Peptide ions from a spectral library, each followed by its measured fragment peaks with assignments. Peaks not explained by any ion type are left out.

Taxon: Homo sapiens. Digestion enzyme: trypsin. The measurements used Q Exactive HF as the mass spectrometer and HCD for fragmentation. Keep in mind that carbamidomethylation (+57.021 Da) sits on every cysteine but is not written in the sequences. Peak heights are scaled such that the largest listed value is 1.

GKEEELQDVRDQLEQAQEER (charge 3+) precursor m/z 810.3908
m/z 101.071; intensity 0.25; label imm Q
m/z 169.097; intensity 0.15; label b2-17
m/z 175.120; intensity 0.25; label y1
m/z 186.124; intensity 0.56; label b2
m/z 297.157; intensity 0.19; label b3-18
m/z 304.161; intensity 0.15; label y2
m/z 315.166; intensity 0.27; label b3
m/z 444.208; intensity 0.09; label b4
m/z 506.239; intensity 0.14; label b9-17^2
m/z 686.335; intensity 0.10; label b6
m/z 750.873; intensity 0.89; label y12^2
m/z 760.356; intensity 0.10; label y6
m/z 791.377; intensity 0.14; label y19^3
m/z 808.388; intensity 0.14; label y13^2
m/z 872.411; intensity 0.23; label y14^2
m/z 928.963; intensity 0.28; label y15^2
m/z 993.480; intensity 0.36; label y16^2
m/z 1048.995; intensity 0.11; label y17-18^2
m/z 1058.000; intensity 0.53; label y17^2
m/z 1113.521; intensity 0.23; label y9-17
m/z 1114.007; intensity 0.16; label y18-17^2
m/z 1122.527; intensity 1.00; label y18^2
m/z 1130.546; intensity 0.09; label y9
Estimated confidence: 0.99

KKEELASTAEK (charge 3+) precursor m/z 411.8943
m/z 102.055; intensity 0.22; label imm E
m/z 129.102; intensity 1.00; label b2^2
m/z 130.086; intensity 0.44; label y1-17
m/z 147.113; intensity 0.73; label y1
m/z 258.144; intensity 0.22; label b4^2
m/z 276.158; intensity 0.17; label y2
m/z 347.193; intensity 0.20; label y3
m/z 448.240; intensity 0.17; label y4
m/z 535.270; intensity 0.44; label y5
m/z 606.310; intensity 0.31; label y6
Estimated confidence: 0.99

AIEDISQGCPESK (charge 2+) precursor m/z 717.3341
m/z 101.071; intensity 0.19; label imm Q
m/z 102.055; intensity 0.15; label imm E
m/z 129.102; intensity 0.56; label y1-18
m/z 147.113; intensity 0.30; label y1
m/z 157.133; intensity 1.00; label a2
m/z 185.128; intensity 0.61; label b2
m/z 234.145; intensity 0.18; label y2
m/z 460.240; intensity 0.61; label y4
m/z 620.270; intensity 0.12; label y5
m/z 677.293; intensity 0.43; label y6
m/z 788.316; intensity 0.10; label y7-17
m/z 805.348; intensity 0.12; label y7
m/z 892.383; intensity 0.71; label y8
m/z 1005.465; intensity 0.18; label y9
m/z 1120.493; intensity 0.34; label y10
m/z 1249.530; intensity 0.34; label y11
Estimated confidence: 0.99

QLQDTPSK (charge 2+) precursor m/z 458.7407
m/z 101.071; intensity 0.13; label a1
m/z 101.107; intensity 0.04; label imm K
m/z 129.102; intensity 1.00; label y1-18
m/z 130.086; intensity 0.46; label y1-17
m/z 147.113; intensity 0.91; label y1
m/z 216.134; intensity 0.04; label y2-18
m/z 234.144; intensity 0.08; label y2
m/z 331.197; intensity 0.09; label y3
m/z 432.242; intensity 0.05; label y4
m/z 449.735; intensity 0.11; label p-18^2
m/z 569.255; intensity 0.06; label b5-17
m/z 586.282; intensity 0.07; label b5
m/z 658.302; intensity 0.05; label y6-17
m/z 675.329; intensity 0.05; label y6
Estimated confidence: 0.99